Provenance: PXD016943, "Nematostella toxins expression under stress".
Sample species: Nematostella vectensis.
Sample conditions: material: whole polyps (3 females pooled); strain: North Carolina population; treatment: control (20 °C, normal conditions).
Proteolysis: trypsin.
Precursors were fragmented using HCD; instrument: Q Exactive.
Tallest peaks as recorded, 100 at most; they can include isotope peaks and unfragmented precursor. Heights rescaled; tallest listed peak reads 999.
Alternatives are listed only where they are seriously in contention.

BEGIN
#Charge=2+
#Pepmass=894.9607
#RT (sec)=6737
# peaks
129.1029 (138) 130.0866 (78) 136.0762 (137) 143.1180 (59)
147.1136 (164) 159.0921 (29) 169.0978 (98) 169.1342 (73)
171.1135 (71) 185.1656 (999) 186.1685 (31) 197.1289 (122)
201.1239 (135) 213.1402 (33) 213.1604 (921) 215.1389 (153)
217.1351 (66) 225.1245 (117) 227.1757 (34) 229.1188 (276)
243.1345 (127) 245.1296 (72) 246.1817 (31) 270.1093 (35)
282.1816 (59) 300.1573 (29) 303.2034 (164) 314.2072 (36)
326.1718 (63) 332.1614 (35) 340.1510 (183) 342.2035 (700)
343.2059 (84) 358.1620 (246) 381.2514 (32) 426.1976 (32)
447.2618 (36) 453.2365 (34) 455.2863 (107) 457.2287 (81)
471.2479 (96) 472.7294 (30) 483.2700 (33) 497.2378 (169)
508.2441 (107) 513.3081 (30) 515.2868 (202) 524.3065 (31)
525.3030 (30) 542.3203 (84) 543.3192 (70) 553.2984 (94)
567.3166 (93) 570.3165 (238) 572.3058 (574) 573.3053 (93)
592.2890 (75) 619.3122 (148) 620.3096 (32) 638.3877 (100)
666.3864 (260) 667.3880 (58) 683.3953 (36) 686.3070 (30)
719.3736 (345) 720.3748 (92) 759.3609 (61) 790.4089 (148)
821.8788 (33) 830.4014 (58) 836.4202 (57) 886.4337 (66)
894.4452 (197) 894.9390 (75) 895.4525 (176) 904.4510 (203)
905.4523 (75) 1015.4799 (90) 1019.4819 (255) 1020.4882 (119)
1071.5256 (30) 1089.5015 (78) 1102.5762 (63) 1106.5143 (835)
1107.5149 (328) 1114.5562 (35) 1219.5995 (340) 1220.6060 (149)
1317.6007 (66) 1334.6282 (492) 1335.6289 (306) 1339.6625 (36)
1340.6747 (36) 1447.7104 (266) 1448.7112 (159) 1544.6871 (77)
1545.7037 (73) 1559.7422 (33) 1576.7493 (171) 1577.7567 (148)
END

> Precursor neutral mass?
The m/z less the proton mass (1.00728), all multiplied by 2, is 1787.907 Da.

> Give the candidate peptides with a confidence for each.
  LVELDLSDNAFGPDGVK (99%)

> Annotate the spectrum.
185.1656  a2
213.1604  b2
1106.5143  y11
342.2035  b3
572.3058  y6
1334.6282  y13
719.3736  y7
1219.5995  y12
1107.5149  y11 M+1
1335.6289  y13 M+1
229.1188  int(VE)
1447.7104  y14
1019.4819  y10
358.1620  int(ELD)
570.3165  b5
904.4510  y9
515.2868  y5
340.1510  int(ELD-H2O)
1576.7493  y15
303.2034  y3
147.1136  y1
1448.7112  y14 M+1
215.1389  int(EL-CO)
1220.6060  y12 M+1
1577.7567  y15 M+1
790.4089  y8
129.1029  y1-H2O
201.1239  int(LS)
243.1345  int(EL)
1020.4882  y10 M+1
225.1245  int(EL-H2O)
455.2863  b4
471.2479  int(ELDL)
573.3053  y6 M+1
720.3748  y7 M+1
343.2059  b3 M+1
542.3203  a5
457.2287  int(VELD)
130.0866  y1-NH3
905.4523  y9 M+1
1317.6007  y13-NH3
314.2072  a3
683.3953  b6
270.1093  int(GPD)
186.1685  a2 M+1
246.1817  y2

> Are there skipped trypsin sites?
Zero.